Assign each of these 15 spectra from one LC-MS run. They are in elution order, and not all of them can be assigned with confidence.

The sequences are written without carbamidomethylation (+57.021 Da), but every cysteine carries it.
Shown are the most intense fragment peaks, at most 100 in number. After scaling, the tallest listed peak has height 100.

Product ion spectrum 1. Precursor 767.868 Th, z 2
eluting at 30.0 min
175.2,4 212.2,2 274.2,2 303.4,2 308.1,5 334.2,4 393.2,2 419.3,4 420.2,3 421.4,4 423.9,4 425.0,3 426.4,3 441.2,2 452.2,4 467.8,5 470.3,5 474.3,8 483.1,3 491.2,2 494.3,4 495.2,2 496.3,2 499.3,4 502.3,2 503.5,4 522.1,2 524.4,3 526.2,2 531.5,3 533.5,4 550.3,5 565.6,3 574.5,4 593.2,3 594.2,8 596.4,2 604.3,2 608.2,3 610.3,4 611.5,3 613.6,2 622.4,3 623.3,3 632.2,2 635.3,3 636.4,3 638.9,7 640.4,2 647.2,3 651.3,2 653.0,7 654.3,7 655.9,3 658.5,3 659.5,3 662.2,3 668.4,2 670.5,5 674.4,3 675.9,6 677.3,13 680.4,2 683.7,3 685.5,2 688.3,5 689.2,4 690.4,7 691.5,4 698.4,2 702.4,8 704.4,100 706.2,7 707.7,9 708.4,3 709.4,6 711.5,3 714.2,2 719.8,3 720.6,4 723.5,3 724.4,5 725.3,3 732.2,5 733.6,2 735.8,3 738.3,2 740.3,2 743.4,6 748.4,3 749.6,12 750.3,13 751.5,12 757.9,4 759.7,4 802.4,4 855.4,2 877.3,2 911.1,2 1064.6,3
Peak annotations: no ion series assigned
Hits: no reliable match

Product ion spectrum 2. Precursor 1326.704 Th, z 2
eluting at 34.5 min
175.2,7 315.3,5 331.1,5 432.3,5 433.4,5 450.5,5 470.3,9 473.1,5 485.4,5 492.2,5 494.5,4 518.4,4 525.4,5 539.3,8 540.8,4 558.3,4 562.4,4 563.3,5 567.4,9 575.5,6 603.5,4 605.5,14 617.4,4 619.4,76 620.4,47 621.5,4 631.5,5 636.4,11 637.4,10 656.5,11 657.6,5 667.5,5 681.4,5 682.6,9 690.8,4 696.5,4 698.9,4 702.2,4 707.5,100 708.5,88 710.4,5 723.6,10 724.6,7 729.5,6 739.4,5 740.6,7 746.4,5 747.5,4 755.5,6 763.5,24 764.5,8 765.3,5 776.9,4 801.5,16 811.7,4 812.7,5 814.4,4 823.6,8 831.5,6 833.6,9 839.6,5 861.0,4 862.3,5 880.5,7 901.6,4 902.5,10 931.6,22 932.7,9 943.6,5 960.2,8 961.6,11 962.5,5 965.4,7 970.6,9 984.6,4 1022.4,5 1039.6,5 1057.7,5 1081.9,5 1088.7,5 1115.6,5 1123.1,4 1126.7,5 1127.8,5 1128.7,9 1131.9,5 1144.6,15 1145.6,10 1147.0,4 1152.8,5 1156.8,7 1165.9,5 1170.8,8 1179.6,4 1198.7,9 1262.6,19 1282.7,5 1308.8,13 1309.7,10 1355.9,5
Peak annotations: no ion series assigned
Hits: unassigned

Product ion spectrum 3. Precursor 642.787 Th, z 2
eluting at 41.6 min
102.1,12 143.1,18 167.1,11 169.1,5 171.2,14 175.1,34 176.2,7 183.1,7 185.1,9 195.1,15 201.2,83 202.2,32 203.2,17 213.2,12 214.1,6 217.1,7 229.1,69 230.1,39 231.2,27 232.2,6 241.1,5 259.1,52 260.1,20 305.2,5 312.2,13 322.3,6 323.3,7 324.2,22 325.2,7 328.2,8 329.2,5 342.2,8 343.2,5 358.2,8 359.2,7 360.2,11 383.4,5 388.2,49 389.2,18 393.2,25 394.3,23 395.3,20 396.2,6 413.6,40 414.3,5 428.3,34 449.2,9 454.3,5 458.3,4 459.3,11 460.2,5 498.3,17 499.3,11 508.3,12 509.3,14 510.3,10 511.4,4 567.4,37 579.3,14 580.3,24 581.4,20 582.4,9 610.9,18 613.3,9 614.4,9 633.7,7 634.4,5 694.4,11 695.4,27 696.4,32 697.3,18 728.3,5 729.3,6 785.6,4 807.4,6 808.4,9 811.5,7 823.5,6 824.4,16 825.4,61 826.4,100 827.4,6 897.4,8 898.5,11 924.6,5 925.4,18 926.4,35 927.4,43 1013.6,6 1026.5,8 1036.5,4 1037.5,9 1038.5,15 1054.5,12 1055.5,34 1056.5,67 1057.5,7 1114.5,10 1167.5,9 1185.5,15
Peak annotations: no ion series assigned
Hits: none found

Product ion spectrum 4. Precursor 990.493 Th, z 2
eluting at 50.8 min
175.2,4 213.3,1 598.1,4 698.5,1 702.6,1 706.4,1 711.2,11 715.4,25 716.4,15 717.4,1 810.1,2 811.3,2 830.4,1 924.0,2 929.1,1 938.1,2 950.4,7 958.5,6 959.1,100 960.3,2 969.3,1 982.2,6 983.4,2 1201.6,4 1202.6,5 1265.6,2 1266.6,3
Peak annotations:
- y1 +R, 175.2
- y6, 715.4
- y7 +D, 830.4
- y10^2 +AHR, 598.1
- y12^2 +PE, 711.2
- b11, 1265.6
- y6+i, 716.4
Hits: {"LVM[Oxidation]AEPEAHRDPLAMQR": "90%"}
Order not fixed by the main ion series: L1-E5, P6-E7, A8-R10, P12-Q16

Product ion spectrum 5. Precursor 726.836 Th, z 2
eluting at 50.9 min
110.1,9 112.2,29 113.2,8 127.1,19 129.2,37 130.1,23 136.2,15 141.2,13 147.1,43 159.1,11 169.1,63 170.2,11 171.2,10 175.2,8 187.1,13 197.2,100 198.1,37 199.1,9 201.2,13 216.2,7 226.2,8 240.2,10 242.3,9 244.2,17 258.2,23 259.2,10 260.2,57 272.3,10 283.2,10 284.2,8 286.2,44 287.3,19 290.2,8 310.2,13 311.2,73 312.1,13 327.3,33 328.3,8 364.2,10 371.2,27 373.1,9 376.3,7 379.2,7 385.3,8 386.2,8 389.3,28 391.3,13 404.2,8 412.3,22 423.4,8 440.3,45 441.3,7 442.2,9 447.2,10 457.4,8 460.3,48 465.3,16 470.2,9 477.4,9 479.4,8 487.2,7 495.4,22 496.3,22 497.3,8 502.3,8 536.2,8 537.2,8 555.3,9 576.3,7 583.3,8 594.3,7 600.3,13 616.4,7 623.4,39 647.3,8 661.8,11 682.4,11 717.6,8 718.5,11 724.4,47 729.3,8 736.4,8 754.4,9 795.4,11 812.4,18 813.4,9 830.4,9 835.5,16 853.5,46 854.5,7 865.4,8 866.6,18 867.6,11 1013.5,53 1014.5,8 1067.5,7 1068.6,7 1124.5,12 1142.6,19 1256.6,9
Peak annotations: no ion series assigned
Hits: no peptide assigned

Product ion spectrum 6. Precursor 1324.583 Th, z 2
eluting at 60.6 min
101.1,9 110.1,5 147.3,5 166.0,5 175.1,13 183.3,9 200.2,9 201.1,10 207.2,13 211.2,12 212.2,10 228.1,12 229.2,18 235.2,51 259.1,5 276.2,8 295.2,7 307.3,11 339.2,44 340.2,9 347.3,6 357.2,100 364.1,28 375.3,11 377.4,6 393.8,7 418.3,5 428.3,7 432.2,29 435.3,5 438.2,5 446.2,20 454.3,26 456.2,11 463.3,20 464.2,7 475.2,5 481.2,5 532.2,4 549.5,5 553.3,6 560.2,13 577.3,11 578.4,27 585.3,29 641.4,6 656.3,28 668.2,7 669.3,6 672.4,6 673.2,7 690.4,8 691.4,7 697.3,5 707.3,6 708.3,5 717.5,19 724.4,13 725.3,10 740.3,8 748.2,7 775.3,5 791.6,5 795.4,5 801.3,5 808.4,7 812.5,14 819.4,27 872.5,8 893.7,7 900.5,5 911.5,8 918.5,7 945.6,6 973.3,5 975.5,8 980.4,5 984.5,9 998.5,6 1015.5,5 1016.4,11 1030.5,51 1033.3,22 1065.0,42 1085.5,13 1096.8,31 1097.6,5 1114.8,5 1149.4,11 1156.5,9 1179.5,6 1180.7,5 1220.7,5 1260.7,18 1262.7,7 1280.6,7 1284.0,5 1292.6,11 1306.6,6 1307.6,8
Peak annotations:
- y1 +R, 175.1
- y2 +T, 276.2
- y6, 668.2
- y8 +GS, 812.5
- y9 +Y, 975.5
- y11 +SS, 1149.4
- y12 +A, 1220.7
- y15^2 +FM[Oxidation]T, 808.4
- y20^2, 1096.8
- b2 +EV, 229.2
- b3 +Q, 357.2
- b4 +V, 456.2
- b5 +P, 553.3
- b6 +H, 690.4
- b7 +E, 819.4
- b8 +V, 918.5
- y2-NH3, 259.1
- y4-H2O, 446.2
- y8-NH3, 795.4
- b2-H2O, 211.2
- b3-H2O, 339.2
- b4-H2O, 438.2
- b6-H2O, 672.4
- b8-H2O, 900.5
- b9-H2O, 1015.5
- b9-NH3, 1016.4
- a2, 201.1
- a4, 428.3
- H immonium, 110.1
Hits: {"EVQVPHEVDFM[Oxidation]TASSYGSGM[Oxidation]STTR": "98%"}
Order not fixed by the main ion series: E1-V2, F10-T12, G17-S18, G19-T22

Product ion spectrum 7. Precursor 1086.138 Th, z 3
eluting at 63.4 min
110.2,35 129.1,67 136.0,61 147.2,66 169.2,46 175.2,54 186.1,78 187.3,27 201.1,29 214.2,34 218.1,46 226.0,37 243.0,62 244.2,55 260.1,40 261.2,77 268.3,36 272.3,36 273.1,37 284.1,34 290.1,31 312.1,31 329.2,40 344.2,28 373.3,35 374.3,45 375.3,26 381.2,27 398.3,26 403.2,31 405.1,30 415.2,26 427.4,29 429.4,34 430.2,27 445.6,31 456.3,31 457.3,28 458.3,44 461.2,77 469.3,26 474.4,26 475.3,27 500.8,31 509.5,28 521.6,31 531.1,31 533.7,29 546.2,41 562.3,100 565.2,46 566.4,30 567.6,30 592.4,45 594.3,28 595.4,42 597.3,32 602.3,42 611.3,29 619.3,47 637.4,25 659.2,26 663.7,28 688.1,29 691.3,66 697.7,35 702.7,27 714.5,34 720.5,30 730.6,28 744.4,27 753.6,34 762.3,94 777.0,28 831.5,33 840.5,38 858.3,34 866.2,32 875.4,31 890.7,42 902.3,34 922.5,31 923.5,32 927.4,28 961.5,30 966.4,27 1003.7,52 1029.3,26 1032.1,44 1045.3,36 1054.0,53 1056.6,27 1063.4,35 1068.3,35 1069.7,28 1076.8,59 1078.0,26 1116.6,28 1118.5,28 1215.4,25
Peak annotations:
- y1 +K, 147.2
- y2 +N, 261.2
- y3 +I, 374.3
- y4 +S, 461.2
- y5 +T, 562.3
- y6 +E, 691.3
- y7 +A, 762.3
- y13^2, 702.7
- y18^2, 1032.1
- b2 +GQ, 186.1
- b3 +G, 243.0
- b4 +C, 403.2
- b8^2, 398.3
- y1-H2O, 129.1
- y7-H2O, 744.4
- b6-H2O, 619.3
- y16^2 or b10, 923.5
- y9 or y17^2, 1003.7
- y10 or b22-H2O^2, 1118.5
- Y immonium, 136.0
Hits: {"GQGCYATGAGTGIGCYMM[Oxidation]GNDDLKAETSINK": "50%", "GQGCYATGAGTGIGCYM[Oxidation]MGNDDLKAETSINK": "45%"}

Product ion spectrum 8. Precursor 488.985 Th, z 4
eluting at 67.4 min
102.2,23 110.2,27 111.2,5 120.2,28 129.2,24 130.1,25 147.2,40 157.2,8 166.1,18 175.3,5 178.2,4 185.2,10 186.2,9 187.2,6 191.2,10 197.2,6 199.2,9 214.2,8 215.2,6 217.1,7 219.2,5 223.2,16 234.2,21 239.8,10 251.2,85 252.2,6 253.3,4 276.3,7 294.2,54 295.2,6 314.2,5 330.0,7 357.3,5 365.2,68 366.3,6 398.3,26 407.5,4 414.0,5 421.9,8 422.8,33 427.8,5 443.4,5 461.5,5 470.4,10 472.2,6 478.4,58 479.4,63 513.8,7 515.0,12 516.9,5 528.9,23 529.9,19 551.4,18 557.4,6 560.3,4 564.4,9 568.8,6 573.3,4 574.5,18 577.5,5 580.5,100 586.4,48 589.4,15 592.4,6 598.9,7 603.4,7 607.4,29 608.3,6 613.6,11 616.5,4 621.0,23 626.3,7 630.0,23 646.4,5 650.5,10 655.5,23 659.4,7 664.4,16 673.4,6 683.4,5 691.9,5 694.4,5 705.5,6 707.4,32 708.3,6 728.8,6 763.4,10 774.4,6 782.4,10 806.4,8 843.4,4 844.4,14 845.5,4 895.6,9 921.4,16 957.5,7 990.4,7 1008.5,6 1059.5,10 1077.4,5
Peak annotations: no ion series assigned
Hits: unassigned

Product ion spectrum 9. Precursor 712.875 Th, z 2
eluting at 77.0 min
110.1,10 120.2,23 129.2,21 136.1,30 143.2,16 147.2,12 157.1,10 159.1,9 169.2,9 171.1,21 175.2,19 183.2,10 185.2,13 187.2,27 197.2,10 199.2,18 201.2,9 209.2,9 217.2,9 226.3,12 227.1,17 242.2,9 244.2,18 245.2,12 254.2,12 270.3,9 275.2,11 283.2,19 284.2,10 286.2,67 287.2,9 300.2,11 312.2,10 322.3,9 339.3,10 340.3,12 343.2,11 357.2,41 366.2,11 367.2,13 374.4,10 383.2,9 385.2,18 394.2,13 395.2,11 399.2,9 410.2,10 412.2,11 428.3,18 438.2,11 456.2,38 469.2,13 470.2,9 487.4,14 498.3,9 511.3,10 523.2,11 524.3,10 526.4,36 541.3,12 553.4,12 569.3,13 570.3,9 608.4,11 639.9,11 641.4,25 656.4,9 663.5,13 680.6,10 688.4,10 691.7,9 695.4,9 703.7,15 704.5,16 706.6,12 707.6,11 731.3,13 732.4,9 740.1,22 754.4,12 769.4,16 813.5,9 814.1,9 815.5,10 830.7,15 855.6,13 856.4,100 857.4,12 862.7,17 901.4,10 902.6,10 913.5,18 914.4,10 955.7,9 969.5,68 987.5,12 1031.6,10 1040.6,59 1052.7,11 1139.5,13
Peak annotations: no ion series assigned
Hits: no reliable match

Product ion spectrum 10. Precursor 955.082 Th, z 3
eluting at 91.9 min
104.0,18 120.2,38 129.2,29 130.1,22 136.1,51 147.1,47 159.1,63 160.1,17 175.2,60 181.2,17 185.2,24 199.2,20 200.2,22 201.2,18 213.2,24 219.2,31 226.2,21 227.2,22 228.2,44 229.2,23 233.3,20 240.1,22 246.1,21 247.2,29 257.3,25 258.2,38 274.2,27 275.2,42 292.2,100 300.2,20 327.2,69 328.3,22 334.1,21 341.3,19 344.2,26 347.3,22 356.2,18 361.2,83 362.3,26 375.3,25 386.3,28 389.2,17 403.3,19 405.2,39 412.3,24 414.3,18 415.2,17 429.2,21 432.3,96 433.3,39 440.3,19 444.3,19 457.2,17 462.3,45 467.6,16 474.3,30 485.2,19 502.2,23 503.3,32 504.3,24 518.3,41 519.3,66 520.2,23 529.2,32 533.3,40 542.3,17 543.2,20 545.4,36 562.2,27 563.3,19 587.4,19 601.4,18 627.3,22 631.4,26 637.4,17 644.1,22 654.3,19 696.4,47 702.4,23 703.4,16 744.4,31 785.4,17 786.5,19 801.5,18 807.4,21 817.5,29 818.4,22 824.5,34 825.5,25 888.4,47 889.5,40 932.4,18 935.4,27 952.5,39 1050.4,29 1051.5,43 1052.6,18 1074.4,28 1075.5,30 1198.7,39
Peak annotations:
- y1 +K, 147.1
- y2 +Q, 275.2
- y4 +NE, 518.3
- y5 +L, 631.4
- y6 +A, 702.4
- y7 +D, 817.5
- y8 +A, 888.4
- y9 +W, 1074.4
- y14^2, 801.5
- b3 +SDM, 334.1
- b5 +NN, 562.2
- y2-H2O, 257.3
- y3-H2O, 386.3
- a2, 175.2
- M immonium, 104.0
- W immonium, 159.1
Hits: {"SDMNNPSDENTGALDDLWADALNEQK": "90%"}
Order not fixed by the main ion series: S1-M3, P6-G12, A13-L17, N23-E24

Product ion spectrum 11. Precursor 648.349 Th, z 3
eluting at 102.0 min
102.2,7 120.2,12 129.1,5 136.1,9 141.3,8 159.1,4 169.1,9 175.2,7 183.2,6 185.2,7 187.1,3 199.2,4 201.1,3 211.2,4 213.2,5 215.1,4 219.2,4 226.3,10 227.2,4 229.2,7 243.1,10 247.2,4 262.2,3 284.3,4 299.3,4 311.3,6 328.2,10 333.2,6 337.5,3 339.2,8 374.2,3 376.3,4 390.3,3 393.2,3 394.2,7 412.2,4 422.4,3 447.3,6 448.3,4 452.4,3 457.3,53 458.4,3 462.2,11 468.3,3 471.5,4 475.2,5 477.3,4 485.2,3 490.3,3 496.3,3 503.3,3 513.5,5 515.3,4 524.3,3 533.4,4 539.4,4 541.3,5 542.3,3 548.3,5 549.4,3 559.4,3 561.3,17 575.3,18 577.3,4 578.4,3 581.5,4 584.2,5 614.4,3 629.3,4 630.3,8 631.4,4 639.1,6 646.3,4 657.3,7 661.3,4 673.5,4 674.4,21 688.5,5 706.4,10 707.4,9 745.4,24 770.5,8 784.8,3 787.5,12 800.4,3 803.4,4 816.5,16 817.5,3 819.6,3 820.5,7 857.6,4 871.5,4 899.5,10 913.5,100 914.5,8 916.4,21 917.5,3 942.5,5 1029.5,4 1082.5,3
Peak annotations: no ion series assigned
Hits: unknown

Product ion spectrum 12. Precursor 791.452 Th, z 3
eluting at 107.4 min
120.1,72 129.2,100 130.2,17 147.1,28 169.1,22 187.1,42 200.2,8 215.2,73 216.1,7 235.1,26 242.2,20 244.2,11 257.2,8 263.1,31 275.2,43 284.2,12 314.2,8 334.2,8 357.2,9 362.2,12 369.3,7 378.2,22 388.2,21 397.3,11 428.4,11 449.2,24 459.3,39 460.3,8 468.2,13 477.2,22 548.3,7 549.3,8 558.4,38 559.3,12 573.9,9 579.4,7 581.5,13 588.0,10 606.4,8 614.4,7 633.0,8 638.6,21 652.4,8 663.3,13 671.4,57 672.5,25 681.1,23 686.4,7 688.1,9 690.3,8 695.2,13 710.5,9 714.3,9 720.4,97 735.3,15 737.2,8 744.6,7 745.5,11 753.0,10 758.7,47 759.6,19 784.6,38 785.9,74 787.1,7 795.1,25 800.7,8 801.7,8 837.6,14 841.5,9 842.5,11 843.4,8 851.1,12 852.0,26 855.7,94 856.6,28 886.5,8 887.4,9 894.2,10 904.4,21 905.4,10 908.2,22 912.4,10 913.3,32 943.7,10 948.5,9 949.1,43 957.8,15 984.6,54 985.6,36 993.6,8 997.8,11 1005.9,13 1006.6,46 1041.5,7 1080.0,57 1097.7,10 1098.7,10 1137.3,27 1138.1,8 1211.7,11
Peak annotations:
- y1 +K, 147.1
- y2 +Q, 275.2
- y3 +L, 388.2
- y4 +A, 459.3
- y10^2, 558.4
- b2 +WG, 244.2
- b17^2, 957.8
- y1-H2O, 129.2
- y2-H2O, 257.2
- y10-H2O^2, 549.3
- a7 or y19^3, 710.5
- b7-H2O or b13-H2O^2, 720.4
- p-H2O^3, 785.9
- y4+i, 460.3
Hits: {"WGVGKPLYQDLISRTKAALQK": "90%"}
Order not fixed by the main ion series: W1-G2, V3-L11, I12-A17

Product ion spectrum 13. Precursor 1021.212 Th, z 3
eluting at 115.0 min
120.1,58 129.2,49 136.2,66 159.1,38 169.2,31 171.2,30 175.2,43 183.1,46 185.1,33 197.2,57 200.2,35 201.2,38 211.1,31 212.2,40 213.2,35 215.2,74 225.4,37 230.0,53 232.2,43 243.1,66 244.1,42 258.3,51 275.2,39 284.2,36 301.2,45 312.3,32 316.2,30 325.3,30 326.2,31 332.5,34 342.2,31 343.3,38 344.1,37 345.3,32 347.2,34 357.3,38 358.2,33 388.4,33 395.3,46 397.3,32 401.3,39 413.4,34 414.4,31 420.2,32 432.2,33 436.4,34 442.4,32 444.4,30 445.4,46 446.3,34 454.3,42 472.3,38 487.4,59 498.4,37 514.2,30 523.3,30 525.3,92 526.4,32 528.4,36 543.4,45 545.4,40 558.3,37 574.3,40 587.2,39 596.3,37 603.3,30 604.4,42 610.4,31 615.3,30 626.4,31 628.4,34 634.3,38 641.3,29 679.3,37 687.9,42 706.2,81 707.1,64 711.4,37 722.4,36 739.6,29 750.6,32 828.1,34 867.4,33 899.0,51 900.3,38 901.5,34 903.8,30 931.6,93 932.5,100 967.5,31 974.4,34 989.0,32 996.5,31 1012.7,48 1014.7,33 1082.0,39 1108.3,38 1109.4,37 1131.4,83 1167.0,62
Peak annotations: no ion series assigned
Hits: no peptide assigned

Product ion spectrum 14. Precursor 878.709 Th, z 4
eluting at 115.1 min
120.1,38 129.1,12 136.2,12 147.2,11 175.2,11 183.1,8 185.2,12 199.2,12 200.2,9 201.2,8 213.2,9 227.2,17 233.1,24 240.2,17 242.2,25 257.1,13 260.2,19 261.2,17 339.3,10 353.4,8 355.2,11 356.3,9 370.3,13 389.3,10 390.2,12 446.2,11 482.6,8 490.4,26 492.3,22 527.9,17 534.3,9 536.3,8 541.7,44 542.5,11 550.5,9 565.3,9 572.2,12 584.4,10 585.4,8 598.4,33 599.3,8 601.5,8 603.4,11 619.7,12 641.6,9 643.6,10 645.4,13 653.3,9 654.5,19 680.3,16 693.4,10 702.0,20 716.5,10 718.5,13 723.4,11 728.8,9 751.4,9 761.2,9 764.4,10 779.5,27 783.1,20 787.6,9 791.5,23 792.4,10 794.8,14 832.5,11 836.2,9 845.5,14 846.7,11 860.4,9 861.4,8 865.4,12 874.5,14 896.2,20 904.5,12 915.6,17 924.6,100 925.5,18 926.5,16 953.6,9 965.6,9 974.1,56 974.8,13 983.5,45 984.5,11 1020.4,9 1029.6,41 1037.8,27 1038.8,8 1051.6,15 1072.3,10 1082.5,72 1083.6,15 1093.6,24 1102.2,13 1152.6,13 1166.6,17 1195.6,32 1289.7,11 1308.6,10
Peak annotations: no ion series assigned
Hits: unassigned

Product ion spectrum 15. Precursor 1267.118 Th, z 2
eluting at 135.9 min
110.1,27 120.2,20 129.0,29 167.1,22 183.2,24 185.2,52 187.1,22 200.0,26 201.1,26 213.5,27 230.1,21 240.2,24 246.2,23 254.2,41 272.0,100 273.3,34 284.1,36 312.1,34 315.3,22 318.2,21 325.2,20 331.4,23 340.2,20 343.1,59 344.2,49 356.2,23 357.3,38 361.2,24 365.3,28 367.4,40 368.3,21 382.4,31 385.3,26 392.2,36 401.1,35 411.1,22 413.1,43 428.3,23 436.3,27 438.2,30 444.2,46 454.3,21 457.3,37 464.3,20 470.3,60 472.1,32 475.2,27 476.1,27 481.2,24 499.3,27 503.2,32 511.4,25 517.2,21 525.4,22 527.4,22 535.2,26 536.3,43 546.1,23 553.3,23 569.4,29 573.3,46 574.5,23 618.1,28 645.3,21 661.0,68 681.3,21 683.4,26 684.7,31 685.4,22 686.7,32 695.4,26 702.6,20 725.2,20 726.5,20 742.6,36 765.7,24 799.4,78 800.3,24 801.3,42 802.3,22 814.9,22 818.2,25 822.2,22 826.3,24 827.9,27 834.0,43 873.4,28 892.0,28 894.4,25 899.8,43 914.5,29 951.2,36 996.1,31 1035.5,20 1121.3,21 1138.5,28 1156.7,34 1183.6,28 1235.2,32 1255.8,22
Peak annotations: no ion series assigned
Hits: no peptide assigned

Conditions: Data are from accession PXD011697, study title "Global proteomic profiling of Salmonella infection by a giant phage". Experimental condition: organism: Salmonella enterica serovar Typhimurium; material: cells; medium: M9CA medium with glucose. Enzyme: trypsin. Mass spectrometer used: Orbitrap Fusion Lumos. Fragment m/z values are accurate only to about 0.5.